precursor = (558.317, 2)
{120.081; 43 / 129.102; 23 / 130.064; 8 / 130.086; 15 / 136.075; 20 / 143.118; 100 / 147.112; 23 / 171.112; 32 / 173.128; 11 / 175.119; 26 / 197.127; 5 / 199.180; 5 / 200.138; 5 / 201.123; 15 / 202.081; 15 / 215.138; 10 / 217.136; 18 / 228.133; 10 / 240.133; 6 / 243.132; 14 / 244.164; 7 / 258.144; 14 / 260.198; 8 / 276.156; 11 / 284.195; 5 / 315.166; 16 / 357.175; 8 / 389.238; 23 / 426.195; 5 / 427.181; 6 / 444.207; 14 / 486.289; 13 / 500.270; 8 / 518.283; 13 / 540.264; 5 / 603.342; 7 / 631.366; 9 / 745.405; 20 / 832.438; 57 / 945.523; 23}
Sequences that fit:
1. GLLSNLELEK, 0.99
Theoretical neutral mass: 1114.6234 Da
Protein's organism: Mus musculus
Stretches of unproven order: G1-L2
Explained peaks:
147.11: y1
276.16: y2
389.24: y3
518.28: y4
631.37: y5
745.41: y6
832.44: y7
945.52: y8
171.11: b2
284.20: b3
129.10: y1-H2O
130.09: y1-NH3
258.14: y2-H2O
500.27: y4-H2O
143.12: a2
173.13: internal LS-CO
200.14: internal NL-CO
201.12: internal LS
202.08: internal SN
215.14: internal LE-CO
228.13: internal NL
243.13: internal LE
315.17: internal LSN
357.18: internal NLE
444.21: internal SNLE

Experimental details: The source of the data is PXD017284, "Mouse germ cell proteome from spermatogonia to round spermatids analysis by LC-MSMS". The material is from Mus musculus. Experimental condition: material: male germ cells; fraction: fraction 2. The protease used was trypsin. The measurements used Q Exactive HF as the mass spectrometer and HCD for fragmentation.